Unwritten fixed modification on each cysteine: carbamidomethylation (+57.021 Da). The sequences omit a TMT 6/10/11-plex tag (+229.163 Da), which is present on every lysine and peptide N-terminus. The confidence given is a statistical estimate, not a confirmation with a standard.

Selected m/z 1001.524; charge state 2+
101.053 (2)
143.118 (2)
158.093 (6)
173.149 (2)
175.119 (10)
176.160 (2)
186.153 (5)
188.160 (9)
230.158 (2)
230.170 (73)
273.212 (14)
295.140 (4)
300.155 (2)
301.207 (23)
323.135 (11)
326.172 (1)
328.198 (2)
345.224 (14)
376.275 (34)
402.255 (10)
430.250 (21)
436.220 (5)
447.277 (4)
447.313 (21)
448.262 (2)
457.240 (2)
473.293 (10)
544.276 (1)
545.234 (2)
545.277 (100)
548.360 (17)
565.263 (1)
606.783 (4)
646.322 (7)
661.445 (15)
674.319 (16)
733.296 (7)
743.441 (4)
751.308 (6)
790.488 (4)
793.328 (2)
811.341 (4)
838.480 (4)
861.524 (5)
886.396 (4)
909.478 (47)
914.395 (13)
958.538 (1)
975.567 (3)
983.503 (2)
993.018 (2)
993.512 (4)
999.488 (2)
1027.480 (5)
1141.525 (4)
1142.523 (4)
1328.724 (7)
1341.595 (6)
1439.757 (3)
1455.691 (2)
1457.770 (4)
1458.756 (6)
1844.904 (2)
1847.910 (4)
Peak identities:
376.275  y1 +K
447.313  y2 +A
548.360  y3 +T
661.445  y4 +L
790.488  y5 +E
861.524  y6 +A
975.567  y7 +N
1328.724  y10 +E[-18.0106]EI
1457.770  y11 +E
301.207  b1 +A
430.250  b2 +E
545.277  b3 +D
674.319  b4 +E
914.395  b6 +E[-18.0106]E
1027.480  b7 +I
1141.525  b8 +N
1341.595  b10 +AE
958.538  y7-NH3
1439.757  y11-H2O
273.212  a1
402.255  a2
646.322  a4
886.396  a6
999.488  a7
993.018  parent-NH3++
230.170  tag ion
993.512  parent-NH3++ M+1
1142.523  b8 M+1
Plausible peptides:
  AEDEE[-18.0106]EINAELTAK	0.45
  AEDEEE[-18.0106]INAELTAK	0.45
Neutral mass: 2001.033 Da

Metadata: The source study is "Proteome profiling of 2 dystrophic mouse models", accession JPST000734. The sample material stems from Mus musculus. Digestion of the proteins employed trypsin. Measured on Q Exactive (HCD).